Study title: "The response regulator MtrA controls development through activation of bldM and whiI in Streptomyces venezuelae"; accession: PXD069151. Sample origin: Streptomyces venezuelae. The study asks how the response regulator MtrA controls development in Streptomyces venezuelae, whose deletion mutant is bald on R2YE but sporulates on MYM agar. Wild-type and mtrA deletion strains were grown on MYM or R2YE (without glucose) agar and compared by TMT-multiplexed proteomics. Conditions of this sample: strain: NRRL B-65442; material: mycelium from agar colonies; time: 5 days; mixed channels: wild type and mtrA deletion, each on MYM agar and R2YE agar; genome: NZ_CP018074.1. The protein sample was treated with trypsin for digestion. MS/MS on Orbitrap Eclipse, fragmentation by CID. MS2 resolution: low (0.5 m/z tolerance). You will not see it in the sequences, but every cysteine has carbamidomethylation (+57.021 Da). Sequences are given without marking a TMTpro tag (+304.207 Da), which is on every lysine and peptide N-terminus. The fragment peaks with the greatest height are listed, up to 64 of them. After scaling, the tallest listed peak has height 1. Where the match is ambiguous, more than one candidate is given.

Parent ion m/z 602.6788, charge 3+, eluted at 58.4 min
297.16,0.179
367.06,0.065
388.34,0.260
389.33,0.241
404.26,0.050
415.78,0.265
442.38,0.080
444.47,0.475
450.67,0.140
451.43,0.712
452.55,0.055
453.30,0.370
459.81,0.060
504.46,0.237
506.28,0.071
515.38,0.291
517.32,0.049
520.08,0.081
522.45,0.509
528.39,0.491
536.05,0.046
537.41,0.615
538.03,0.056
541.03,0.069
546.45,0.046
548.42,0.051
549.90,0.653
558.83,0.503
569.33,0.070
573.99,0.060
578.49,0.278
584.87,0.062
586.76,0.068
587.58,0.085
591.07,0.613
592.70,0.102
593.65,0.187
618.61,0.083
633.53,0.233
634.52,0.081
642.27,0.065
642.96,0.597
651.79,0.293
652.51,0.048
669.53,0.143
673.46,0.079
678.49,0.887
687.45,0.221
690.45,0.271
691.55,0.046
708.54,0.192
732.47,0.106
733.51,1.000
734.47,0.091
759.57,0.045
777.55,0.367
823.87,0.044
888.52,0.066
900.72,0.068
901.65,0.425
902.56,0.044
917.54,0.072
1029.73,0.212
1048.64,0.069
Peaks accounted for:
733.51: b4
678.49: b11 2+
451.43: y1
549.90: b8 2+
537.41: y8 2+
642.96: b10 2+
522.45: y2
901.65: b6
453.30: y6 2+
777.55: y5
515.38: b7 2+
578.49: b9 2+
690.45: y4-H2O
504.46: y2-H2O
633.53: y3-H2O
1029.73: b7
708.54: y4
669.53: b11-H2O 2+
734.47: b4 isotope
618.61: b3
442.38: b6-H2O 2+
541.03: b8-H2O 2+
452.55: y1 isotope
404.26: b1
517.32: b2
759.57: y5-H2O
902.56: b6 isotope
Call: VLTDPAQS(-18.01)GEAK - 0.80; VLTDPAQSGE(-18.01)AK - 0.05
Too few site-determining ions to place the modification firmly.
Source protein: ATP synthase subunit delta (atpH, A0A5P2BHB3); Organism: Streptomyces venezuelae; Neutral mass: 1805.015 Da